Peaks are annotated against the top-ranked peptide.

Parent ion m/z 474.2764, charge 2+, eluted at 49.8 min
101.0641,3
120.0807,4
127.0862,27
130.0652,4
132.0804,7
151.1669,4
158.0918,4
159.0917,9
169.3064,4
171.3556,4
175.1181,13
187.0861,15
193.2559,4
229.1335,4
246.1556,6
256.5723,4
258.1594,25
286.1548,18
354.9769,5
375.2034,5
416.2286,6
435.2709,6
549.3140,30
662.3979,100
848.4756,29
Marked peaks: 175.1181 (y1 +R); 435.2709 (y3 +FL); 549.3140 (y4 +N); 662.3979 (y5 +L); 848.4756 (y6 +W); 286.1548 (b2 +VW); 158.0918 (y1-NH3); 416.2286 (y6-NH3^2+); 258.1594 (a2); 375.2034 (int LNF); 120.0807 (Imm-F); 159.0917 (Imm-W)
Rank 1: VWLNFLR
Conf.: 99%
Mods: none; Molecular formula: C47H70N12O9; Calculated mass: 946.5389 Da; Mass error: -0.7 ppm; Backbone bonds with an ion: 5 of 6; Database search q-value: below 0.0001; Protein: Pre-mRNA-splicing factor 8 (PRP8, P33334); Location: 710-716; Taxon: Saccharomyces cerevisiae; Precursor neutral mass: 946.538 Da

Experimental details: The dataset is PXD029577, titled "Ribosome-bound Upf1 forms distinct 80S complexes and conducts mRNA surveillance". Taxonomy: Saccharomyces cerevisiae. Sample conditions: method: Orbitrap Fusion Lumos, C-terminal FLAG tag dataset. Cleaved with trypsin.